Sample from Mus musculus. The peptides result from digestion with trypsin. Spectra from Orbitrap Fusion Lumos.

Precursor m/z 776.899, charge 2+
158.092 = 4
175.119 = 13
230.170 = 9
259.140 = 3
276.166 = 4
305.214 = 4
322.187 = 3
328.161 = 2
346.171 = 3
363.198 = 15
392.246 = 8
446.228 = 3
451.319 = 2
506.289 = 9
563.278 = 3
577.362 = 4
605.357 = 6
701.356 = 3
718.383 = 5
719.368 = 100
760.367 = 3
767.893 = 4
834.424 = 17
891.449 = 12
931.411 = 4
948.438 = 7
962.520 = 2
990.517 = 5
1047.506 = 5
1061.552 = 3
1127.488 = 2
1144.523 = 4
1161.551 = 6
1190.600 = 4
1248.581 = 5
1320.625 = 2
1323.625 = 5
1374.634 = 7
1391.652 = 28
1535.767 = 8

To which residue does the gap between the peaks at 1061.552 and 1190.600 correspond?
The gap amounts to 129.048; the matching residue is glutamine (Q) with deamidation at residue mass 129.043.

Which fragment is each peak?
175.119 y1 +R; 276.166 y2 +T; 363.198 y3 +S; 563.278 y5 +AQ[+0.9840]; 719.368 y7 +GV; 948.438 y9 +ND; 1047.506 y10 +V; 1161.551 y11 +N; 392.246 b1 +[+304.2071]-S; 506.289 b2 +N; 605.357 b3 +V; 834.424 b5 +ND; 891.449 b6 +G; 990.517 b7 +V; 1061.552 b8 +A; 1190.600 b9 +Q[+0.9840]; 158.092 y1-NH3; 259.140 y2-NH3; 346.171 y3-NH3; 701.356 y7-H2O; 931.411 y9-NH3; 1144.523 y11-NH3; 577.362 a3; 962.520 a7; 767.893 parent-H2O 2+; 328.161 int. NVN; 305.214 cleaved tag

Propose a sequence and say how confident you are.
[+304.2071]-SNVNDGVAQ[+0.9840]STR, confident

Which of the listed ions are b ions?
b1, b2, b3, b5, b6, b7, b8 and b9.

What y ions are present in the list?
y1, y2, y3, y5, y7, y9, y10 and y11.

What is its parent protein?
Triosephosphate isomerase (Tpi1, P17751), residues 195 to 206.